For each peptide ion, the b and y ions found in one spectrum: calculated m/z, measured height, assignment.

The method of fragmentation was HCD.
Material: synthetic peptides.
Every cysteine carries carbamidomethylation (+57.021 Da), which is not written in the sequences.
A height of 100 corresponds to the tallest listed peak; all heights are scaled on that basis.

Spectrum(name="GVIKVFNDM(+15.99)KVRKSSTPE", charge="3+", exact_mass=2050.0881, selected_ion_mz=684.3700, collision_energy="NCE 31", data=[(148.0604,35,"y1"),(157.0972,8,"b2"),(245.1132,100,"y2"),(270.1812,7,"b3"),(346.1609,4,"y3"),(398.2762,3,"b4"),(497.3446,11,"b5"),(589.8135,9,"y10++"),(624.3445,3,"b11++"),(644.4130,1,"b6"),(647.3270,2,"y11++"),(704.3484,9,"y12++"),(777.8827,20,"y13++"),(804.4210,3,"y7"),(827.4169,24,"y14++"),(853.4745,2,"b15++"),(873.4828,6,"b8"),(891.4644,16,"y15++"),(903.4894,6,"y8"),(903.9984,15,"b16++"),(948.0064,5,"y16++")])

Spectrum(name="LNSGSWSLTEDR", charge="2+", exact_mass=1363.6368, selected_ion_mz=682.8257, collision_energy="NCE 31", data=[(175.1190,25,"y1"),(228.1343,51,"b2"),(290.1459,20,"y2"),(315.1663,10,"b3"),(419.1885,13,"y3"),(453.7194,2,"y7++"),(459.2198,3,"b5"),(520.2361,42,"y4"),(633.3203,33,"y5"),(720.3522,96,"y6"),(906.4316,61,"y7"),(993.4636,34,"y8"),(1050.4851,48,"y9"),(1137.5171,100,"y10"),(1251.5601,16,"y11")])

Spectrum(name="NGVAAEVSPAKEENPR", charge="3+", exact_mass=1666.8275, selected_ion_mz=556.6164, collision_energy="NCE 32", data=[(172.0717,38,"b2"),(175.1190,3,"y1"),(271.1401,40,"b3"),(272.1717,4,"y2"),(342.1772,3,"b4"),(386.2146,5,"y3"),(386.7010,2,"y6++"),(422.2196,1,"y7++"),(470.7460,32,"y8++"),(514.2620,33,"y9++"),(515.2573,8,"y4"),(563.7962,17,"y10++"),(628.3175,23,"y11++"),(641.3253,4,"b7"),(644.2998,12,"y5"),(663.8361,48,"y12++"),(699.3546,100,"y13++"),(748.8888,10,"y14++"),(772.3948,7,"y6"),(777.3995,8,"y15++"),(843.4319,6,"y7"),(940.4847,46,"y8"),(1027.5167,26,"y9"),(1126.5851,7,"y10"),(1255.6277,2,"y11")])

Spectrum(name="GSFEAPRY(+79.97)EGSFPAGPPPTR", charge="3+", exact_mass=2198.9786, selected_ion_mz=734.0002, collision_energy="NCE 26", data=[(284.1661,11,"y5++"),(312.6768,2,"y6++"),(396.7218,100,"y8++"),(421.1718,3,"b4"),(470.2560,15,"y9++"),(492.2089,2,"b5"),(559.2211,1,"b9++"),(567.3250,28,"y5"),(587.7319,2,"b10++"),(624.3464,32,"y6"),(631.2479,7,"b11++"),(695.3835,18,"y7"),(704.7821,7,"b12++"),(728.3188,3,"y13++"),(753.3085,3,"b13++"),(788.8270,2,"b14++"),(792.4363,61,"y8"),(817.3378,4,"b15++"),(854.8958,17,"y15++"),(890.4144,13,"y16++"),(939.5047,2,"y9"),(954.9357,5,"y17++"),(988.3924,2,"b8"),(1028.4698,2,"y18++"),(1117.4351,2,"b9"),(1174.4564,2,"b10"),(1261.4885,9,"b11"),(1408.5569,31,"b12"),(1633.6682,2,"b15")])

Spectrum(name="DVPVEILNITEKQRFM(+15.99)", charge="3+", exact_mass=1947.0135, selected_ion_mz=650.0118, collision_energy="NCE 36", data=[(166.0532,8,"y1"),(215.1026,18,"b2"),(312.1554,4,"b3"),(313.1216,7,"y2"),(363.1918,3,"y5++"),(427.7131,3,"y6++"),(469.2228,10,"y3"),(478.2369,8,"y7++"),(534.7789,5,"y8++"),(591.8004,17,"y9++"),(597.2814,19,"y4"),(648.3425,36,"y10++"),(704.8845,28,"y11++"),(725.3763,17,"y5"),(769.4058,100,"y12++"),(818.9400,43,"y13++"),(854.4189,13,"y6"),(867.4664,30,"y14++"),(955.4666,27,"y7"),(1068.5507,8,"y8"),(1182.5936,10,"y9"),(1295.6776,5,"y10")])

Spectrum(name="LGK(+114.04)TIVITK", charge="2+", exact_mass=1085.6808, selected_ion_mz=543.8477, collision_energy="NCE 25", data=[(147.1128,24,"y1"),(171.1128,9,"b2"),(248.1605,62,"y2"),(361.2445,42,"y3"),(413.2507,65,"b3"),(420.2711,1,"b7++"),(458.7949,100,"y7++"),(460.3130,31,"y4"),(470.7949,4,"b8++"),(487.3057,94,"y8++"),(514.2984,14,"b4"),(573.3970,25,"y5"),(627.3824,17,"b5"),(674.4447,91,"y6"),(726.4509,37,"b6"),(839.5349,41,"b7"),(916.5826,18,"y7"),(940.5826,17,"b8"),(973.6041,36,"y8")])

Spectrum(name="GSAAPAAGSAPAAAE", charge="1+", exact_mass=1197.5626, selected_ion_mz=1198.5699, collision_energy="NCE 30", data=[(148.0604,3,"y1"),(216.0979,3,"b3"),(219.0975,3,"y2"),(287.1350,10,"b4"),(290.1347,5,"y3"),(361.1718,2,"y4"),(384.1878,22,"b5"),(455.2249,43,"b6"),(458.2245,100,"y5"),(526.2620,38,"b7"),(529.2617,19,"y6"),(583.2834,9,"b8"),(616.2937,2,"y7"),(670.3155,17,"b9"),(673.3151,4,"y8"),(741.3526,25,"b10"),(744.3522,5,"y9"),(838.4053,2,"b11"),(909.4424,5,"b12"),(912.4421,26,"y11"),(980.4796,5,"b13"),(983.4792,3,"y12"),(1051.5167,2,"b14")])